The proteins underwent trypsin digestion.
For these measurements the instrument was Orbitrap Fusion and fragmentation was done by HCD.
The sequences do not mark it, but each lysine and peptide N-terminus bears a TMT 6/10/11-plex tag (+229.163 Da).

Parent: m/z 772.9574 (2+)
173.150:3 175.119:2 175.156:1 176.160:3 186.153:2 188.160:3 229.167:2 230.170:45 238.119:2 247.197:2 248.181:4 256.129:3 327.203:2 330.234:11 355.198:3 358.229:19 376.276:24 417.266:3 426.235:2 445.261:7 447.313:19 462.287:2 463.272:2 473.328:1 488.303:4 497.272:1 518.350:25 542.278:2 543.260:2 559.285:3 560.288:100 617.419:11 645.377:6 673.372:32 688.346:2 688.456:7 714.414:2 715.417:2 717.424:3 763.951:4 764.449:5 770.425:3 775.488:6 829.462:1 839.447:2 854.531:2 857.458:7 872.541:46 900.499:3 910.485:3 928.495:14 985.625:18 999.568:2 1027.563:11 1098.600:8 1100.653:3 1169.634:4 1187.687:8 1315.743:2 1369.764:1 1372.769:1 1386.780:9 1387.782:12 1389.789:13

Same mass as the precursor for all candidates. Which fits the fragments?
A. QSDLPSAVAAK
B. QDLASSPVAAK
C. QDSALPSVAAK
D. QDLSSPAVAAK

A - QSDLPSAVAAK. The counts of b and y ions that match are 20 for A, 10 for B, 12 for C and 14 for D.

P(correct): 99%
Ion assignments: intact tag (230.17) | internal PSA-H2O (238.12) | internal PSA (256.13) | a1+ (330.23) | internal PSAV (355.20) | b1+ (358.23) | y1+ (376.28) | a2+ (417.27) | internal PSAVA (426.24) | b2+ (445.26) | y2+ (447.31) | internal PSAVAA (497.27) | y3+ (518.35) | b3-H2O+ (542.28) | b3-NH3+ (543.26) | b3+ (560.29) | y4+ (617.42) | a4+ (645.38) | b4+ (673.37) | y5+ (688.46) | precursor-H2O++ (763.95) | precursor-NH3++ (764.45) | b5+ (770.43) | y6+ (775.49) | a6+ (829.46) | b6-H2O+ (839.45) | y7-H2O+ (854.53) | b6+ (857.46) | y7+ (872.54) | a7+ (900.50) | b7-H2O+ (910.49) | b7+ (928.50) | y8+ (985.63) | a8+ (999.57) | b8+ (1027.56) | b9+ (1098.60) | y9+ (1100.65) | b10+ (1169.63) | y10+ (1187.69)